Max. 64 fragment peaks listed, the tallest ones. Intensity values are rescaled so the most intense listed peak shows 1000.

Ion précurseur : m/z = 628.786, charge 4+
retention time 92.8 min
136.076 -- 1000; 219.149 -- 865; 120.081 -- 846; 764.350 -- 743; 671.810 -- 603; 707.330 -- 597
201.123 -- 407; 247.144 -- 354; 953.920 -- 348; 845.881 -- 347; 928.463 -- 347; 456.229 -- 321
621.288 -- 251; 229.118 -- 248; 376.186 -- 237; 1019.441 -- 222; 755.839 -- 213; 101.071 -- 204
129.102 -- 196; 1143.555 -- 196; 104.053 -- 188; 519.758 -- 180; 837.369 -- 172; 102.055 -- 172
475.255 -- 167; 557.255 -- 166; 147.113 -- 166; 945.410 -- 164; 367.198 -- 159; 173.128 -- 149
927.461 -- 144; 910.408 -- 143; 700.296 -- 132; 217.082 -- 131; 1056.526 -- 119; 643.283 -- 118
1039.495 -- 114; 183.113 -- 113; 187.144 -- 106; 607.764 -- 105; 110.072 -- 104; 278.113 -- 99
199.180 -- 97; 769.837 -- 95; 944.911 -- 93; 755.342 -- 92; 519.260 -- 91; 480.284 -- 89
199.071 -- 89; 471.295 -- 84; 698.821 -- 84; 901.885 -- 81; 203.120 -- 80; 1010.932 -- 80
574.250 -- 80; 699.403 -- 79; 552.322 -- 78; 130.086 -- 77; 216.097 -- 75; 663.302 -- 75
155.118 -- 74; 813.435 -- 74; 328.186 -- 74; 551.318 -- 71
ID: FVEVMSEYNATQSDYRERC[Carbamidomethyl]K - 0.99
Modified residues: carbamidomethylation on C19; Formula: C106H162N30O37S2; Backbone bonds with an ion: 13 of 19; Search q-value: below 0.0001; Neutral mass: 2511.115 Da; Stretches of unproven order: F1-V2, S13-D14, Y15-C19
Assignments: imm(Q) 101.071, imm(E) 102.055, imm(M) 104.053, imm(F) 120.081, y(1)-18 129.102, y(1)-17 130.086, imm(Y) 136.076, y(1) 147.113, internal SE-18 199.071, internal VE-28 201.123, internal QS 216.097, internal SE 217.082, a(2) 219.149, internal VE 229.118, b(2) 247.144, internal YN 278.113, internal VEV 328.186, b(3) 376.186, y(6)(2+) 456.229, b(4) 475.255, y(8)(2+) 557.255, y(9)(2+) 621.288, y(10)-17(2+) 663.302, y(10)(2+) 671.810, y(11)-17(2+) 698.821, y(11)(2+) 707.330, y(12)-18(2+) 755.342, y(12)-17(2+) 755.839, y(12)(2+) 764.350, y(13)-17(2+) 837.369, y(13)(2+) 845.881, y(14)-17(2+) 901.885, y(14)(2+) 910.408, y(15)-18(2+) 944.911, y(15)-17(2+) 945.410, y(15)(2+) 953.920, y(16)-17(2+) 1010.932, y(16)(2+) 1019.441

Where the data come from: The biological material was derived from Homo sapiens. Protease: trypsin. Ions fragmented via HCD.